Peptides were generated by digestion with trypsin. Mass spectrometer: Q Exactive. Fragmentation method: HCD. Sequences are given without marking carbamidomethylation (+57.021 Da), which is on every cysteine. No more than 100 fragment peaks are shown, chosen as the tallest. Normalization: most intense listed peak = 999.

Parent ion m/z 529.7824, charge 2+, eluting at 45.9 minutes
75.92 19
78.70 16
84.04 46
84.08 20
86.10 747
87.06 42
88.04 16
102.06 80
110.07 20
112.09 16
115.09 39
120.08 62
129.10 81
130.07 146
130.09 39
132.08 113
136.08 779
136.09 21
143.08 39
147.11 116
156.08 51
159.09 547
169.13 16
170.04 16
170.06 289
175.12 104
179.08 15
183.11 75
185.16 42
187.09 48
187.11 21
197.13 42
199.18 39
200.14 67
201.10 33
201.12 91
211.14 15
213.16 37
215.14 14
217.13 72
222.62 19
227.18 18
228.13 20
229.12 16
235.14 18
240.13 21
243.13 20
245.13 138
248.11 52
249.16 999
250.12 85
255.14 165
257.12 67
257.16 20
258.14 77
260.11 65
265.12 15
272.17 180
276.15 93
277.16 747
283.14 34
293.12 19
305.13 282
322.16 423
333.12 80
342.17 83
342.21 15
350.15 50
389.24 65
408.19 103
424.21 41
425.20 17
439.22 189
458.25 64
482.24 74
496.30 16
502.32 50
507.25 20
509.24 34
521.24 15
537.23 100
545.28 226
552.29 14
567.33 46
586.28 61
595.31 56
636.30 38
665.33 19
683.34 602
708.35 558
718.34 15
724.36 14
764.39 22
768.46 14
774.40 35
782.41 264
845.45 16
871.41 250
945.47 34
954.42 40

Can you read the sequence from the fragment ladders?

The precursor is at m/z 529.7824, its charge is 2+, and its neutral mass is 1057.550 Da.

Start at 19.018 (water plus a proton) and follow the y series from the C-terminus:
y1 147.11: +128.09 = K
y2 276.15: +129.04 = E
y3 439.22: +163.07 = Y
y4 586.28: +147.06 = F
y5 683.34: +97.06 = P
y6 782.41: +99.07 = V
y7 945.47: +163.06 = Y
Step from the last y ion to MH+: 113.09 = L/I

Result: LYVPFYEK, 1057.548 Da (calculated). The steps do not tell L from I, so the letters chosen there are not shown by the ladders.

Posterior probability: 99%
Marked peaks:
- imm(E-H2O), 84.04
- imm(K-NH3), 84.08
- imm(L/I), 86.10
- imm(E), 102.06
- imm(F), 120.08
- y(1)-H2O, 129.10
- y(1)-NH3, 130.09
- imm(Y), 136.08
- y(1), 147.11
- internal VP-CO, 169.13
- internal VP, 197.13
- internal PF-CO, 217.13
- internal PF, 245.13
- a(2), 249.16
- y(2)-H2O, 258.14
- internal YE-CO, 265.12
- y(2), 276.15
- b(2), 277.16
- internal YE, 293.12
- y(5)²⁺, 342.17
- internal PFY, 408.19
- y(3), 439.22
- internal PFYE, 537.23
- y(4), 586.28
- y(5)-H2O, 665.33
- y(5), 683.34
- y(6)-H2O, 764.39
- y(6), 782.41
- y(7), 945.47
Probably co-isolated: WYYSWPR, 2+, precursor 529.25. Ions: y(1) 175.12, y(2) 272.17, b(2) 350.15, y(3) 458.25, y(4) 545.28, y(5) 708.35, y(6) 871.41